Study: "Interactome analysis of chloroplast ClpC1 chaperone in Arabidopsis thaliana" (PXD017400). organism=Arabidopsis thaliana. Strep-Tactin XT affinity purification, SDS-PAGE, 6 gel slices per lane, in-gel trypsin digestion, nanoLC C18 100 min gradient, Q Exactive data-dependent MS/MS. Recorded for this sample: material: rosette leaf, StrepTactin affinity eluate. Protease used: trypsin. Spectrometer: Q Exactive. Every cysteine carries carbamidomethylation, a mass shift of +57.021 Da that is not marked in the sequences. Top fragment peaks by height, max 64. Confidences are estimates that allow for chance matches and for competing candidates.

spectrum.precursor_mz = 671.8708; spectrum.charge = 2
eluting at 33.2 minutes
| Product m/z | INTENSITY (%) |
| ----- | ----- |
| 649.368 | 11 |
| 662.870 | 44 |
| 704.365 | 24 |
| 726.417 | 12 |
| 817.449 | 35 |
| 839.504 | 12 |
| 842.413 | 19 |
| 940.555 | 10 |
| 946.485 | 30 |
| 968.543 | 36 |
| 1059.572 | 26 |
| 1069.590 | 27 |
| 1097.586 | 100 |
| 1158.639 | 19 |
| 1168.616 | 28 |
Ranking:
* (fo)-RVLELSLEEAR (confidence 0.85)
Elemental formula: C57H99N17O20
Monoisotopic mass: 1341.7252 Da
Error: +1.4 ppm
Backbone bonds with an ion: 10 of 10
Measured neutral mass: 1341.727 Da
Order not shown by the fragments: none
Fragment ions: y6 at 704.365; y7 at 817.449; y8 at 946.485; y9 at 1059.572; y10 at 1158.639; b6 at 726.417; b7 at 839.504; b8 at 968.543; b9 at 1097.586; b10 at 1168.616; a8 at 940.555; a9 at 1069.590; prec-18^2 at 662.870